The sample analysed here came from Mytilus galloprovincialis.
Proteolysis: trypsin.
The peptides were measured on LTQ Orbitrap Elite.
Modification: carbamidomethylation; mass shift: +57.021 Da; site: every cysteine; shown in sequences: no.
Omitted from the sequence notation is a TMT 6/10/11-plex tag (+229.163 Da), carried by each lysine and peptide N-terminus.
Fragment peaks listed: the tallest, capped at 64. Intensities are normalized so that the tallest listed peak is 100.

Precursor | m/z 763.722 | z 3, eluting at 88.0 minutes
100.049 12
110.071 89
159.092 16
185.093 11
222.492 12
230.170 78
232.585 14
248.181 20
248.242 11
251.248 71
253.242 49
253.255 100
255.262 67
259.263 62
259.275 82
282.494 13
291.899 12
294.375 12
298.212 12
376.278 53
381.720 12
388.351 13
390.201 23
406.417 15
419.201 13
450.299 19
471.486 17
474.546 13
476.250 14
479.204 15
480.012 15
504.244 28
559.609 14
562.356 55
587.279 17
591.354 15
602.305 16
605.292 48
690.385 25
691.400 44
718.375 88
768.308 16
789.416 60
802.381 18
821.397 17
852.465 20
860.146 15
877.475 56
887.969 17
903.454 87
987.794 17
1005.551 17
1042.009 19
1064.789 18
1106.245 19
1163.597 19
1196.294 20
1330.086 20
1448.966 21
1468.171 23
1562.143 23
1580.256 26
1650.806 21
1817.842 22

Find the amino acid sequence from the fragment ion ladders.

The neutral mass of the precursor (m/z 763.722, 3+) is 2288.144 Da.

From the C-terminus, the y series, with water plus one proton (19.018) as its origin:
y1 376.278: +357.260 = K(+229.16)
y2 562.356: +186.078 = W
y3 691.400: +129.044 = E
y4 877.475: +186.075 = W
Gap from the last y ion to MH+: 1411.68 = a gap, not read here

From the N-terminus, the b series, with one proton (1.007) as its origin:
b1 390.201: +389.194 = C(+57.02) with the terminal +229.16
b2 504.244: +114.043 = N
b3 605.292: +101.048 = T
b4 718.375: +113.083 = L/I
b5 789.416: +71.041 = A
b6 903.454: +114.038 = N

The complement of y 877.475 lies 509.23 from b 903.454: a gap, not read here

From these steps alone: CNTLAN<509.23>WEWK. Read L as L or I.

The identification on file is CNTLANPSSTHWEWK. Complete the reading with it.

509.23: PSSTH, 509.223 by calculation
Total: 2288.141 Da calculated, 2288.144 Da from the precursor.

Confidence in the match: very high
Ion assignments: Imm-H 110.071; Imm-W 159.092; cleaved tag 230.170; y1 376.278; b1 390.201; a2 476.250; b2 504.244; y2 562.356; b3-H2O 587.279; b3 605.292; a4 690.385; y3 691.400; b4 718.375; b5 789.416; y4 877.475; b6 903.454